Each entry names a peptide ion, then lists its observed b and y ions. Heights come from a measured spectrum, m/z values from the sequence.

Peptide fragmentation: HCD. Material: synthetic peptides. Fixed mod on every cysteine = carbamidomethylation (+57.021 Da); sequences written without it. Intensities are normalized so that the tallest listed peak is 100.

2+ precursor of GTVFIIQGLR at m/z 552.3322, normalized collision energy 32
159.076,6 <b2>
175.119,9 <y1>
258.145,10 <b3>
288.203,2 <y2>
293.687,2 <y5++>
345.224,19 <y3>
350.229,1 <y6++>
405.213,11 <b4>
423.763,2 <y7++>
473.283,32 <y4>
518.297,4 <b5>
586.367,92 <y5>
631.381,1 <b6>
699.451,80 <y6>
846.520,100 <y7>
945.588,14 <y8>

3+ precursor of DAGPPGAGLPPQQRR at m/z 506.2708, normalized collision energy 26
175.119,1 <y1>
187.071,9 <b2>
244.093,5 <b3>
341.146,4 <b4>
391.225,2 <y6++>
438.198,1 <b5>
447.767,1 <y7++>
476.278,8 <y8++>
495.220,1 <b6>
511.796,4 <y9++>
540.307,15 <y10++>
588.833,100 <y11++>
637.360,28 <y12++>
665.871,49 <y13++>
701.389,1 <y14++>
781.443,1 <y6>

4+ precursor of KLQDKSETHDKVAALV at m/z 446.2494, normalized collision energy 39
118.086,100 <y1>
231.170,14 <y2>
242.186,11 <b2>
370.245,9 <b3>
415.224,2 <b7++>
437.561,2 <b11+++>
470.584,3 <b12+++>
485.272,35 <b4>
494.263,5 <b13+++>
534.278,11 <b9++>
591.791,28 <b10++>
613.367,6 <b5>
655.839,15 <b11++>
705.373,5 <b12++>
740.891,4 <b13++>
776.410,5 <b14++>
829.441,3 <b7>
930.489,3 <b8>
1067.548,5 <b9>
1182.575,7 <b10>

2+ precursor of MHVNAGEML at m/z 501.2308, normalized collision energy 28
132.102,54 <y1>
263.142,26 <y2>
269.107,11 <b2>
305.642,2 <b6++>
368.175,14 <b3>
482.218,7 <b4>
553.255,14 <b5>
610.277,12 <b6>
739.319,100 <b7>
870.360,23 <b8>